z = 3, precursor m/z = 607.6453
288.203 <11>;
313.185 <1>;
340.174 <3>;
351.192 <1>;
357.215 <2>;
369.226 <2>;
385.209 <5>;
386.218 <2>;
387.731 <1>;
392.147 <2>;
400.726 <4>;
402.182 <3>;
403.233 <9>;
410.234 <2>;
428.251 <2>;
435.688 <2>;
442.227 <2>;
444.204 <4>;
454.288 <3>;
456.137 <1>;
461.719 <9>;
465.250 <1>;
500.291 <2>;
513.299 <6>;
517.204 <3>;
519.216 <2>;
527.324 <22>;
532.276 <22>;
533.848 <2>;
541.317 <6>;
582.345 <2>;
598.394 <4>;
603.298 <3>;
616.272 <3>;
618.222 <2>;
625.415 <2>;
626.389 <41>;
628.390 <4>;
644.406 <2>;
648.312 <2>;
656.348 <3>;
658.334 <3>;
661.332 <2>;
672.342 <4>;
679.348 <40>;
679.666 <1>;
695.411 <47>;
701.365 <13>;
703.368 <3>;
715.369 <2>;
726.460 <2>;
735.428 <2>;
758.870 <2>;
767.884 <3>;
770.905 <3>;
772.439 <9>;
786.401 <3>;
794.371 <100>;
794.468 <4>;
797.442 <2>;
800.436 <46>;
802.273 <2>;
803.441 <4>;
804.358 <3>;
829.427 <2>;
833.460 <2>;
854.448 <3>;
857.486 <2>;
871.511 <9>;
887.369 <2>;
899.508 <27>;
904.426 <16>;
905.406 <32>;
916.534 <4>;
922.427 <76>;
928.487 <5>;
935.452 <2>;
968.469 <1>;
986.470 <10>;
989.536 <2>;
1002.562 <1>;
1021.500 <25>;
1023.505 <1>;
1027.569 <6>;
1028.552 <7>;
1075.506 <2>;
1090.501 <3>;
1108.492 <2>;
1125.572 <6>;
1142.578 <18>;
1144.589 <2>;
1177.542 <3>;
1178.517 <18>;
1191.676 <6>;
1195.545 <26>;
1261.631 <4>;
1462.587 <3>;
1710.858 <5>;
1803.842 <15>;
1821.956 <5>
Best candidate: LKGEVVC[Propionamide]VQDFEDIR 0.90
PTMs: propionamide on C7 | Calculated monoisotopic mass: 1819.9138 Da | Error: +0.1 ppm | Share of listed intensity explained: 70% | Cleavages seen: 10 of 14 | Observed mass: 1819.914 Da | Residues whose order the peaks leave open: L1-E4, I14-R15
Annotated peaks:
| m/z | ion |
|---|---|
| 288.203 | y2 |
| 340.174 | y5^2+ |
| 385.209 | internal GEVV |
| 392.147 | internal DFE |
| 400.726 | b7^2+ |
| 402.182 | internal C[Propionamide]VQ |
| 403.233 | y3 |
| 410.234 | b4-18 |
| 428.251 | b4 |
| 461.719 | y7^2+ |
| 527.324 | b5 |
| 532.276 | y4 |
| 598.394 | a6 |
| 626.389 | b6 |
| 661.332 | y5-18 |
| 679.348 | y5 |
| 772.439 | a7 |
| 794.371 | y6 |
| 800.436 | b7 |
| 871.511 | a8 |
| 899.508 | b8 |
| 904.426 | y7-18 |
| 905.406 | y7-17 |
| 922.427 | y7 |
| 1021.500 | y8 |
| 1027.569 | b9 |
| 1125.572 | b10-17 |
| 1142.578 | b10 |
| 1177.542 | y9-18 |
| 1178.517 | y9-17 |
| 1195.545 | y9 |

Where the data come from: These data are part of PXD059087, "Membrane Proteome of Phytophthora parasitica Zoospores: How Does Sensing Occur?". The sample originates from Phytophthora nicotianae. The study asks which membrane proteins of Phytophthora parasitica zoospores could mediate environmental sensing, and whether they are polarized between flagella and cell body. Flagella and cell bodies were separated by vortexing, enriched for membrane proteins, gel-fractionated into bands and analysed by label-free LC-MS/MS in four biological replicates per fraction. Protease: trypsin. MS instrument: timsTOF Pro.